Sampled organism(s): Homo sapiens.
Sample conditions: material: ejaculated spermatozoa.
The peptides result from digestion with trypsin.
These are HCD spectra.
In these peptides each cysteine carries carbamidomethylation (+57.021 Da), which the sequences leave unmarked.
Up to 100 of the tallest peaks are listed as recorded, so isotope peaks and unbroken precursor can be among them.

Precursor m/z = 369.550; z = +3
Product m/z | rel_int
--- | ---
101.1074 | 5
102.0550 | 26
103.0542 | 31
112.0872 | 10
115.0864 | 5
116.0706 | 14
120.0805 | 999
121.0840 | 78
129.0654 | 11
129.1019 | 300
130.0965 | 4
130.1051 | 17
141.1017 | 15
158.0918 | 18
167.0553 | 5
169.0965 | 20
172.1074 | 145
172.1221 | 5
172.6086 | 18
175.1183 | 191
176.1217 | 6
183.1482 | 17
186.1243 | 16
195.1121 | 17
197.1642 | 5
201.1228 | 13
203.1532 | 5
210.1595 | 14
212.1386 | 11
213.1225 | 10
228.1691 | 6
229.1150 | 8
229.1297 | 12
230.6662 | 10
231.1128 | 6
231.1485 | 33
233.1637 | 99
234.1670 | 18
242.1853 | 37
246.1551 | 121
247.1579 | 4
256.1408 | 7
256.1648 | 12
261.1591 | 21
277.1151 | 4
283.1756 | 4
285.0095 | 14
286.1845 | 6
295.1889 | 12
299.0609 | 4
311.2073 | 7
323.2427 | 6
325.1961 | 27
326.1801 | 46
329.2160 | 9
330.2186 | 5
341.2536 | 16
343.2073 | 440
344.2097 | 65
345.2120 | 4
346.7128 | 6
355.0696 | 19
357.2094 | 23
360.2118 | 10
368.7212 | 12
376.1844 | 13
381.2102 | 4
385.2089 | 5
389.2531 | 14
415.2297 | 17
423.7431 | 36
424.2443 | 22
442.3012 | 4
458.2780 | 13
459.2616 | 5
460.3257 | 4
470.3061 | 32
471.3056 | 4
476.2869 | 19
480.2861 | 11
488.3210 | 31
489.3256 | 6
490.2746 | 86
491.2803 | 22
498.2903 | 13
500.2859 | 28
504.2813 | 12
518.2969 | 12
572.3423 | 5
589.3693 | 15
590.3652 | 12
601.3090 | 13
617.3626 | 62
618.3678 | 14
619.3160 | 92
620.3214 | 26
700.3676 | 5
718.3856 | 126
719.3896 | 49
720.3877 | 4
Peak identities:
* 175.1183 = y1 +R
* 246.1551 = y2 +A
* 343.2073 = y3 +P
* 172.1074 = y3(2+)
* 490.2746 = y4 +F
* 619.3160 = y5 +E
* 718.3856 = y6 +V
* 423.7431 = y7(2+) +K
* 480.2861 = y8(2+) +L
* 261.1591 = b2 +FL
* 389.2531 = b3 +K
* 488.3210 = b4 +V
* 617.3626 = b5 +E
* 158.0918 = y1-NH3
* 229.1297 = y2-NH3
* 325.1961 = y3-H2O
* 326.1801 = y3-NH3
* 601.3090 = y5-H2O
* 415.2297 = y7-NH3(2+)
* 186.1243 = b3-H2O(2+)
* 470.3061 = b4-H2O
* 233.1637 = a2
* 460.3257 = a4
* 589.3693 = a5
* 141.1017 = int(PA-CO)
* 169.0965 = int(PA)
* 228.1691 = int(KV)
* 242.1853 = int(LK)
* 277.1151 = int(EF)
* 341.2536 = int(LKV)
* 357.2094 = int(KVE)
* 376.1844 = int(VEF)
* 504.2813 = int(KVEF)
* 101.1074 = immonium K
* 102.0550 = immonium E
* 112.0872 = immonium R-NH3
* 120.0805 = immonium F
* 121.0840 = immonium F+i
* 172.6086 = y3(2+)+i
* 176.1217 = y1+i
* 234.1670 = a2+i
* 247.1579 = y2+i
* 344.2097 = y3+i
* 345.2120 = y3+2i
* 424.2443 = y7(2+)+i
* 471.3056 = b4-H2O+i
* 489.3256 = b4+i
* 491.2803 = y4+i
* 618.3678 = b5+i
* 620.3214 = y5+i
* 719.3896 = y6+i
* 720.3877 = y6+2i
Interpretation: FLKVEFPAR (very strong, 99%)
Molecular formula: C54H83N13O12; Calculated mass: 1105.6284 Da; Share of listed intensity explained: 80%; Protein match: Alpha-mannosidase 2C1 (MAN2C1, Q9NTJ4); Protein positions: 810-818; Species: Homo sapiens; Residues the ladder does not order: none